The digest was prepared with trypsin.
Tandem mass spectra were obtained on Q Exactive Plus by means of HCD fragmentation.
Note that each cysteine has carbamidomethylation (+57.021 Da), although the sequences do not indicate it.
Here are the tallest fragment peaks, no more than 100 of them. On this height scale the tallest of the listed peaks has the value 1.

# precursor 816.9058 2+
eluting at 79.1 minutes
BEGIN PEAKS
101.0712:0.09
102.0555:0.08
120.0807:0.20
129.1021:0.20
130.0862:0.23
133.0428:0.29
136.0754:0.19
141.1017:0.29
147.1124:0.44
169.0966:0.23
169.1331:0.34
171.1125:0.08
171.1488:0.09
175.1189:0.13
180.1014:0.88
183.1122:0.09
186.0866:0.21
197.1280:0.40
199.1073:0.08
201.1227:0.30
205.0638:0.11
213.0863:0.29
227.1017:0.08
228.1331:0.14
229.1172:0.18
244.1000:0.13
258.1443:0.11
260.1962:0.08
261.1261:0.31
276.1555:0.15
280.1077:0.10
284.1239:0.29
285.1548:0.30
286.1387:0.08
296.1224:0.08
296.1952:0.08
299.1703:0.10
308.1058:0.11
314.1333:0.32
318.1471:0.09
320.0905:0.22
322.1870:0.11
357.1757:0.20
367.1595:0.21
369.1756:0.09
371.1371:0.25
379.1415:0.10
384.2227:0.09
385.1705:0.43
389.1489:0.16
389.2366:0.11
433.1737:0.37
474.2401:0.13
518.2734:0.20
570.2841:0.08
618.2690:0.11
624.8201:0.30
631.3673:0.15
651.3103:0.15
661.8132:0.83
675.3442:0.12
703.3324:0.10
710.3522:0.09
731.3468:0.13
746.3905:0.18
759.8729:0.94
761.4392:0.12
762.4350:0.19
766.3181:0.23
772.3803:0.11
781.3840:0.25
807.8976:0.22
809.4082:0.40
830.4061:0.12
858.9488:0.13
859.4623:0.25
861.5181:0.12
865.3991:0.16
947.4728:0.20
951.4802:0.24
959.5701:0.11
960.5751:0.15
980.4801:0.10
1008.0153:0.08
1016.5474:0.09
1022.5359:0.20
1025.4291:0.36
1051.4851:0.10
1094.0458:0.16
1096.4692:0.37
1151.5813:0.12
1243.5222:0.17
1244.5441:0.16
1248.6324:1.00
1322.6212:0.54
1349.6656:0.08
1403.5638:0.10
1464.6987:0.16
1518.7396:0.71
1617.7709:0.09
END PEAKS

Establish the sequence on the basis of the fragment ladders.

Charge 2+ and m/z 816.9058 put the neutral mass of the precursor at 1631.797 Da.

The y series goes from the C-terminus, and its starting value is water plus a proton (19.018):
y1 147.1124: +128.0946 = K
y2 276.1555: +129.0431 = E
y3 389.2366: +113.0811 = L/I
y4 518.2734: +129.0368 = E
y5 631.3673: +113.0939 = L/I
y6 746.3905: +115.0232 = D
y8 1022.5359: +276.1454 = a gap, perhaps L/I + Y
y9 1151.5813: +129.0454 = E
y10 1248.6324: +97.0511 = P
y11 1349.6656: +101.0332 = T
y12 1464.6987: +115.0331 = D
The gap from the last y ion to the whole peptide (MH+) is 168.11, which corresponds to a gap, perhaps A + P

From a start of one proton (1.007), the b ions read from the N-terminal end:
b2 169.0966: +168.0893 = a gap, perhaps A + P
b3 284.1239: +115.0273 = D
b4 385.1705: +101.0466 = T

These singly charged ions give only part of the sequence: {168.0893}DTPE{276.1454}DLELEK. Mass does not tell L from I, so L stands for either.

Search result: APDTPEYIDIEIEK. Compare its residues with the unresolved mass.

AP accounts for the 168.0893 gap (calc. 168.090).
YI accounts for the 276.1454 gap (calc. 276.147).
Total: 1631.793 Da calculated, 1631.797 Da from the precursor.

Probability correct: 99%
Interpreted peaks: {"y1+": 147.1124, "y2+": 276.1555, "y3+": 389.2366, "y4+": 518.2734, "y5+": 631.3673, "y6+": 746.3905, "y8+": 1022.5359, "y9+": 1151.5813, "y10+": 1248.6324, "y10++": 624.8201, "y11+": 1349.6656, "y11++": 675.3442, "y12+": 1464.6987, "y13++": 781.3840, "b2+": 169.0966, "b3+": 284.1239, "b4+": 385.1705, "y1-H2O+": 129.1021, "y1-NH3+": 130.0862, "y2-H2O+": 258.1443, "y13-H2O++": 772.3803, "b4-H2O+": 367.1595, "a2+": 141.1017, "a4+": 357.1757, "prec-H2O++": 807.8976, "int PDT-H2O": 296.1224, "int PDT": 314.1333, "imm. E": 102.0555, "imm. Y": 136.0754}
Probable second peptide in the scan: EVCFACVDAEEFR/2 at m/z 816.35, with y1+ 175.1189, b2+ 229.1172, y2+ 322.1870, b3+ 389.1489, y5+ 651.3103, y7+ 865.3991, y8+ 1025.4291, y9+ 1096.4692, y11+ 1403.5638